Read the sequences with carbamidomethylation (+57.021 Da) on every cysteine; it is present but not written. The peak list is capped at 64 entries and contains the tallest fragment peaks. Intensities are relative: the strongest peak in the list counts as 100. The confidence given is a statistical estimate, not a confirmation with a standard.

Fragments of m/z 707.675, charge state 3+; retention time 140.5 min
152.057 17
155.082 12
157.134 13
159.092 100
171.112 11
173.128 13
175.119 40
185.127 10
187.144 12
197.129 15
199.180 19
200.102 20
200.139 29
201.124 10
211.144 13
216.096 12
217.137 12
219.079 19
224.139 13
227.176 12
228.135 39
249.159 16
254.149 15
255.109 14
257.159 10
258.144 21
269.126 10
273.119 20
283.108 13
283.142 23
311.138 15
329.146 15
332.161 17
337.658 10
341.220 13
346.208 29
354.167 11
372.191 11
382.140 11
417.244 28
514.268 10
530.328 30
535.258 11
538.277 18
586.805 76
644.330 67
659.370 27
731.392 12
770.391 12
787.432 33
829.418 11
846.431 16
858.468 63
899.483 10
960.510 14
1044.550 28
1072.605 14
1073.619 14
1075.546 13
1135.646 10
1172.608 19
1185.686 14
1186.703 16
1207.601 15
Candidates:
#1 GSQFYLAM(ox)YWAQELAAQK: secure, 99%
Elemental formula: C98H141N23O28S
Calculated monoisotopic mass: 2120.0037 Da
Protein: Isocitrate dehydrogenase [NADP] (icdA, Q1LGX5)
Protein positions: 663-680
Species: Cupriavidus metallidurans
Neutral mass: 2120.003 Da
What each peak is: 159.092 -> imm W; 858.468 -> y8; 787.432 -> y7; 530.328 -> y5; 346.208 -> y3; 1044.550 -> y9; 417.244 -> y4; 659.370 -> y6; 258.144 -> y2-NH3; 273.119 -> b3; 332.161 -> internal LAM(ox); 329.146 -> internal AQE; 1207.601 -> y10; 255.109 -> b3-H2O; 770.391 -> y7-NH3; 382.140 -> internal AM(ox)Y; 257.159 -> y5-NH3^2; 514.268 -> y9-NH3^2

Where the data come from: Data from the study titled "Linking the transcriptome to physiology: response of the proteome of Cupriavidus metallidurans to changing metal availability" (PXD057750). The sample is from Cupriavidus metallidurans CH34. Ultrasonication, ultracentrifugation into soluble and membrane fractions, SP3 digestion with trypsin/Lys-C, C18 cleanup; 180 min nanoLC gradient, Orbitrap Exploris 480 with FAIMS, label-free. Sample details: medium: Tris-buffered mineral salt medium with sodium gluconate. The digestion used trypsin. Run on Orbitrap Exploris 480, fragmented with HCD.